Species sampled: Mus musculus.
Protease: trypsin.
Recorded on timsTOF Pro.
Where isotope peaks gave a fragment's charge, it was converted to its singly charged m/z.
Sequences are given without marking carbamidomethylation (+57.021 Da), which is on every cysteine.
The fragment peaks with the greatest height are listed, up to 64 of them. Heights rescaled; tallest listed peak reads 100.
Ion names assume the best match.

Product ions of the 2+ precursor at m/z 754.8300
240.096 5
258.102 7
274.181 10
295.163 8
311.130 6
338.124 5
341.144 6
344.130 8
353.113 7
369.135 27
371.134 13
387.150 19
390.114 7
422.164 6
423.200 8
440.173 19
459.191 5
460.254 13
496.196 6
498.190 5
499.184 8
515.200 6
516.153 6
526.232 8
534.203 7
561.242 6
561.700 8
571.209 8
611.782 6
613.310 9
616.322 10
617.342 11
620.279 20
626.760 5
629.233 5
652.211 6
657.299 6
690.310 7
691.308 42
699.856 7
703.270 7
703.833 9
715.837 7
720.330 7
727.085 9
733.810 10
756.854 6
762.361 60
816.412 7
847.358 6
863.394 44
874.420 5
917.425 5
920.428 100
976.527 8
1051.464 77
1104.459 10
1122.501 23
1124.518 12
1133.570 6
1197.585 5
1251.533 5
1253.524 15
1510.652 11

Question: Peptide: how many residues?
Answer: 14 residues in total.

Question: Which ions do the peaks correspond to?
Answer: 240.096: b2-H2O | 369.135: b3-H2O | 387.150: b3 | 423.200: y8-H2O^2 | 440.173: b4-H2O | 460.254: y4 | 526.232: y10^2 | 571.209: b5-H2O | 620.279: y5 | 629.233: b6-NH3 | 690.310: y13^2 | 691.308: y6 | 762.361: y7 | 863.394: y8 | 920.428: y9 | 1051.464: y10 | 1122.501: y11 | 1251.533: y12

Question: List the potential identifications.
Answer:
1. EQEAMGTAACADVR 0.99

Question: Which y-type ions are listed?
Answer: y4, y5, y6, y7, y8, y9, y10, y11, y12 and y13.

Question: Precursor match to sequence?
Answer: Calculated m/z: 754.8270; error: +3.9 ppm.